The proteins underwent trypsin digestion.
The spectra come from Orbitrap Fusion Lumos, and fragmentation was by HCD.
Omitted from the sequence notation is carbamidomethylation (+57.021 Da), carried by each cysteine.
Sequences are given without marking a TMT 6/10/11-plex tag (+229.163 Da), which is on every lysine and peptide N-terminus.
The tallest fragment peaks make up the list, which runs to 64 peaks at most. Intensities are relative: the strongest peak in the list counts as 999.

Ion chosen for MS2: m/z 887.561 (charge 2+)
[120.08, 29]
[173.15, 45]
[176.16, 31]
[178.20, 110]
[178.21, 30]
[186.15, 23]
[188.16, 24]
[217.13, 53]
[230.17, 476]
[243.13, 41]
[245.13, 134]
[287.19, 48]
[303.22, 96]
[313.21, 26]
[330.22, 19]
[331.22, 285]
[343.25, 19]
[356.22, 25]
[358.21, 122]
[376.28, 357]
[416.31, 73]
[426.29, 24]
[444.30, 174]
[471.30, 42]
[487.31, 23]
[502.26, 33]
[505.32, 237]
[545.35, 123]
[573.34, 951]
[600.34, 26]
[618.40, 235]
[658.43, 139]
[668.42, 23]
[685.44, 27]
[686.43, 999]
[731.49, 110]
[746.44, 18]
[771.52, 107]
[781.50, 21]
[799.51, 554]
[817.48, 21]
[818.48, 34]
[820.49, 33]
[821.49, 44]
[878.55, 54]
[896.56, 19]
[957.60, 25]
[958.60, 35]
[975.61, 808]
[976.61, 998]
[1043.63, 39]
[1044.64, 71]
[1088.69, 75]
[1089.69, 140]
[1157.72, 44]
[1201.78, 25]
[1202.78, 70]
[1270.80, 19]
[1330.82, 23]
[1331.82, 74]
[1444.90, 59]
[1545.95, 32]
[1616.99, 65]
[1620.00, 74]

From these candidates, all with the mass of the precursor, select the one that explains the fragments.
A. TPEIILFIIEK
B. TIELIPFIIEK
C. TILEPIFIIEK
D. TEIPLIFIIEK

B: TIELIPFIIEK. Ion types: b and y; matched: 8 for A, 16 for B, 12 for C and 10 for D.

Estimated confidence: almost certain
Annotation: 120.08 is immonium F, 217.13 is PF-CO internal, 230.17 is cleaved tag, 243.13 is IE internal, 245.13 is PF internal, 303.22 is a1+, 331.22 is b1+, 356.22 is IEL internal, 358.21 is IPF internal, 376.28 is y1+, 416.31 is a2+, 426.29 is b2-H2O+, 444.30 is b2+, 471.30 is LIPF internal, 487.31 is y2-H2O+, 505.32 is y2+, 545.35 is a3+, 573.34 is b3+, 600.34 is PFIIE internal, 618.40 is y3+, 658.43 is a4+, 668.42 is b4-H2O+, 686.43 is b4+, 731.49 is y4+, 771.52 is a5+, 781.50 is b5-H2O+, 799.51 is b5+, 878.55 is y5+, 896.56 is b6+, 957.60 is y6-H2O+, 975.61 is y6+, 976.61 is y6+ isotope, 1043.63 is b7+, 1088.69 is y7+, 1201.78 is y8+, 1330.82 is y9+